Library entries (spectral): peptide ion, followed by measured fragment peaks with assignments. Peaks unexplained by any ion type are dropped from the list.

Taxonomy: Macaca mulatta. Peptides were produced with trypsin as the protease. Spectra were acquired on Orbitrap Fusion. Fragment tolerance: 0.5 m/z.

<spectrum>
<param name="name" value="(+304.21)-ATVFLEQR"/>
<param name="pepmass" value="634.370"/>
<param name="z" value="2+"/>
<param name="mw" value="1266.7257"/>
<mz_values>303.19 376.22 548.39 576.36 625.31 692.34 723.41 836.53 892.50 965.58 966.52</mz_values>
<intensity_values>23 14 24 14 85 10 27 22 20 100 26</intensity_values>
<ann>"y2" "b1" "a3" "b3" "precursor-18^2" "y5" "b4" "b5" "y7" "b6" "b6 13C"</ann>
</spectrum>
Confidence: very high, 98%

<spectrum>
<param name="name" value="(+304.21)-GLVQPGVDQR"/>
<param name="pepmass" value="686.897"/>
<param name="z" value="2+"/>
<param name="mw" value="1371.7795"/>
<mz_values>303.22 362.25 475.28 574.38 671.36 674.36 677.70 702.43 703.39 898.47 955.54 1070.59 1071.59</mz_values>
<intensity_values>36 4 9 23 26 10 14 39 9 7 6 100 27</intensity_values>
<ann>"y2" "b1" "b2" "b3 or y5" "y6" "a4" "precursor-18^2" "b4" "b4 13C" "y8" "b7" "b8" "b8 13C"</ann>
</spectrum>
Confidence: very high, 99%